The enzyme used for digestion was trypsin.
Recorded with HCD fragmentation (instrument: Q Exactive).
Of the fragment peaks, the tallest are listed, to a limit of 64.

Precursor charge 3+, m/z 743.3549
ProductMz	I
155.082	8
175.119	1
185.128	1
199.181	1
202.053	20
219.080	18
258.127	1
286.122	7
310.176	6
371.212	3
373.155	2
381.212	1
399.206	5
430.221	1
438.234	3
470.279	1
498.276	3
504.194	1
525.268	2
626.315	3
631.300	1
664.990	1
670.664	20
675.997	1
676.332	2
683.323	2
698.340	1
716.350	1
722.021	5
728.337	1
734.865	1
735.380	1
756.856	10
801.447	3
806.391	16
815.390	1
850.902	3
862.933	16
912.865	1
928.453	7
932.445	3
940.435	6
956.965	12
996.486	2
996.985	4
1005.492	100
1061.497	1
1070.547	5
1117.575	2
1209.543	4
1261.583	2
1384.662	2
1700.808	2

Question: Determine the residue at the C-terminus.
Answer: That is lysine (K).

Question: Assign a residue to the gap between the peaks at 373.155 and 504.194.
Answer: The spacing of 131.039 matches methionine (M), whose residue mass is 131.040.

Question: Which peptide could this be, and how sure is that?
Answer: AM(+15.99)PGMLVFRPGDANETSGAYK (prob. 99%)

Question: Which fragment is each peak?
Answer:
310.176	y(2)
381.212	y(3)
438.234	y(4)
525.268	y(5)
626.315	y(6)
940.435	y(9)
1209.543	y(12)
683.323	y(13) 2+
756.856	y(14) 2+
806.391	y(15) 2+
862.933	y(16) 2+
928.453	y(17) 2+
956.965	y(18) 2+
1005.492	y(19) 2+
670.664	y(19) 3+
219.080	b(2)
373.155	b(4)
504.194	b(5)
716.350	b(7)
996.486	y(19)-H2O 2+
996.985	y(19)-NH3 2+
155.082	b(2)-CH4SO
698.340	b(7)-H2O
722.021	p-CH4SO 3+
286.122	int(PGM)
399.206	int(PGML)
498.276	int(PGMLV)